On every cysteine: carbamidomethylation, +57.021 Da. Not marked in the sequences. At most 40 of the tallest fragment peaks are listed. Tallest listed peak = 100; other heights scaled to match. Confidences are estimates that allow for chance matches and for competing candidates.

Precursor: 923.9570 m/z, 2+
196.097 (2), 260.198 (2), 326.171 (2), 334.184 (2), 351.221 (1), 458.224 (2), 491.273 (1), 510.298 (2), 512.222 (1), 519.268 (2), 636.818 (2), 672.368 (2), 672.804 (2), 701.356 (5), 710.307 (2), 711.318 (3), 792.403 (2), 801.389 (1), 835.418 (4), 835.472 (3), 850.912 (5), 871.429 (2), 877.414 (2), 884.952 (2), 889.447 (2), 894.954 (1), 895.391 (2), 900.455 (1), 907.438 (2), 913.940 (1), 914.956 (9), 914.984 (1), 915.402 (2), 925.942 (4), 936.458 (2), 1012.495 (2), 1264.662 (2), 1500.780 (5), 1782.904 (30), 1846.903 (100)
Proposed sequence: AQM[+15.9949]VHQSLTPYAEDLK [99%]
Mods: oxidation on M3 | Chemical formula: C80H127N21O27S | Precursor mass error: +3.4 ppm | Explained intensity: 65% | Bond coverage: 9 of 15 | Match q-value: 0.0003 | Order not fixed by the main ion series: A1-M3, S7-L8, P10-Y11, A12-D14
Assigned peaks: precursor = 1846.90, precursor-H2O++ = 914.96, y12++ = 701.36, y13 = 1500.78, b15++ = 850.91, y7 = 835.42, b6 = 711.32, y11 = 1264.66, b5-CH4SO = 519.27, y8 = 936.46, b9 = 1012.50, y2 = 260.20, b11++ = 636.82

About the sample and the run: Protease: trypsin. Spectrometer: timsTOF Pro.